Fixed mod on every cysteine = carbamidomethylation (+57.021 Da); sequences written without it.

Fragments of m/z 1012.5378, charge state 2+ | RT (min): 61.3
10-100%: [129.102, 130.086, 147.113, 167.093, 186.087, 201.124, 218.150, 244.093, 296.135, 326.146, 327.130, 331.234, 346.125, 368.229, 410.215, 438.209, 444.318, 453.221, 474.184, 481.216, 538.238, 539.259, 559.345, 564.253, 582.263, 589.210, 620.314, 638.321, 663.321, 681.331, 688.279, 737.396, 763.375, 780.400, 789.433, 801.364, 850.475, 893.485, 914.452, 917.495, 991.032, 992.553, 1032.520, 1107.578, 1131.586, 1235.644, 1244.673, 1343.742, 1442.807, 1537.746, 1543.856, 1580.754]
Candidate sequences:
1. [Carbamyl]-AATGHTVVLVDQTEDILAK - 0.99
Modified residues: carbamylation on the N-terminus | Precursor error: +1.2 ppm | Share of listed intensity explained: 79% | Cleavages seen: 14 of 18 | Taxon: Homo sapiens | Measured neutral mass: 2023.061 Da
Peak annotations: {"780.400": "b8", "893.485": "b9", "218.150": "y2", "331.234": "y3", "582.263": "b6", "992.553": "b10", "681.331": "b7", "1343.742": "y12", "663.321": "b7-18", "481.216": "b5", "1244.673": "y11", "444.318": "y4", "1543.856": "y14", "1442.807": "y13", "346.125": "internal TED", "147.113": "y1", "1131.586": "y10", "1032.520": "y9", "564.253": "b6-18", "129.102": "y1-18", "559.345": "y5", "244.093": "internal DQ", "1580.754": "b15", "453.221": "a5", "296.135": "internal TGH", "1107.578": "b11", "326.146": "b4-18", "917.495": "y8", "186.087": "b2", "789.433": "y7", "474.184": "internal DQTE", "1235.644": "b12", "201.124": "y2-17", "130.086": "y1-17"}

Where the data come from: The sample analysed here came from Homo sapiens. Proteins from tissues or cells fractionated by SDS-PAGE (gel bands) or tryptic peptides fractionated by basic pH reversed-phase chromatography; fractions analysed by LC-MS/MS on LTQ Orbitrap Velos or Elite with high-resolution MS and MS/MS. Fragmentation | HCD.